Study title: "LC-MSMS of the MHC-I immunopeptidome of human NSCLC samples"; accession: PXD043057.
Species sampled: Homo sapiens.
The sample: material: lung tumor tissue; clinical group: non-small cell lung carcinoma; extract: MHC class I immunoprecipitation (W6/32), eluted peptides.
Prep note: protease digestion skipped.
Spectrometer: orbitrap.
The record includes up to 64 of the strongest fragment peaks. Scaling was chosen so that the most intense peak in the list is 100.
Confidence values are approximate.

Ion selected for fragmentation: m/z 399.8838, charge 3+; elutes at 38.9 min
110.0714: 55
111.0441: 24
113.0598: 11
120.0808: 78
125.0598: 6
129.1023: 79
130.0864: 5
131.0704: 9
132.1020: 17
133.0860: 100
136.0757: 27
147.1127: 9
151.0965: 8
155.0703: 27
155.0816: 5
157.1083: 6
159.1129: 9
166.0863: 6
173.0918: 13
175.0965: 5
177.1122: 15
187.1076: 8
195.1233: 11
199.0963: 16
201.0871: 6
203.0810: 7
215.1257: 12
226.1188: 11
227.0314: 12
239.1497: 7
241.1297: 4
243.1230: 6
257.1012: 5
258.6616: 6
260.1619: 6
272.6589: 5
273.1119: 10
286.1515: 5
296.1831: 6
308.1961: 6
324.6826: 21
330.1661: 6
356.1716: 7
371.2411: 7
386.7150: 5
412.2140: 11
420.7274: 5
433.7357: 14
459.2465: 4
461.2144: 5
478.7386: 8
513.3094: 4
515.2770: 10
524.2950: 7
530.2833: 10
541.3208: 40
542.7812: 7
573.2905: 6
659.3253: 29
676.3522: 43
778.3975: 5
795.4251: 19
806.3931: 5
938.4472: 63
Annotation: 132.1020 (y1 +L) | 157.1083 (b2++ +RR) | 676.3522 (b5 +YAE) | 412.2140 (b6++ +F) | 938.4472 (b7 +D) | 296.1831 (b2-NH3) | 459.2465 (b3-NH3) | 530.2833 (b4-NH3) | 659.3253 (b5-NH3) | 330.1661 (b5-NH3++) | 806.3931 (b6-NH3) | 461.2144 (b7-NH3++) | 120.0808 (Imm-F) | 136.0757 (Imm-Y)
Peptide: RRYAEFDKL
Certainty: 99%
Calculated mass: 1196.6302 Da
Mass error: -0.5 ppm
Explained intensity: 31%
Cleavages seen: 5 of 8
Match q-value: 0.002
From protein: Serine/threonine-protein kinase Sgk3 (SGK3, Q96BR1)
Observed mass: 1196.630 Da
Order taken from the database: Y3-E5